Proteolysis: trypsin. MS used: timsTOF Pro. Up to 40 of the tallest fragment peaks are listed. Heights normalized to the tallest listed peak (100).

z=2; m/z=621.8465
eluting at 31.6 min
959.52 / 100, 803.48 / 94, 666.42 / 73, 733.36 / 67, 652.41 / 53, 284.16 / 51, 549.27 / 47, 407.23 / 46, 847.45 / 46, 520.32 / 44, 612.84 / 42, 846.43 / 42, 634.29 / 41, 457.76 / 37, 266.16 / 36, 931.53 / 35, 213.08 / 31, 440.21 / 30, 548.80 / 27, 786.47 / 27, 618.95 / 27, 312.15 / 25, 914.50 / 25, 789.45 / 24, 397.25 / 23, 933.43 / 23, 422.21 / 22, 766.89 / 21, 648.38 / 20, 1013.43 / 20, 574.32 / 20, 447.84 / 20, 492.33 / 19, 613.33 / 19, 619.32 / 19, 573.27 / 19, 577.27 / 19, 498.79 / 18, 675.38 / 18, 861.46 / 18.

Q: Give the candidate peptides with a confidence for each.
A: PDVQHGVLIHK (0.99)

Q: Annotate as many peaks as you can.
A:
mz,ion
213.08,b2+
266.16,y2-H2O+
284.16,a3+
312.15,b3+
397.25,y3+
422.21,int. VQHG
440.21,b4+
457.76,y8-NH3++
492.33,y4-H2O+
548.80,b10++
577.27,b5+
612.84,p-H2O++
613.33,p-NH3++
634.29,b6+
666.42,y6+
733.36,b7+
786.47,y7-NH3+
803.48,y7+
846.43,b8+
914.50,y8-NH3+
931.53,y8+
959.52,b9+

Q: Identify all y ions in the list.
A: y3, y6, y7 and y8.

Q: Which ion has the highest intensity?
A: Assignment for m/z 959.52: b9+, i.e. the first 9 residues (PDVQHGVLI), charge 1+.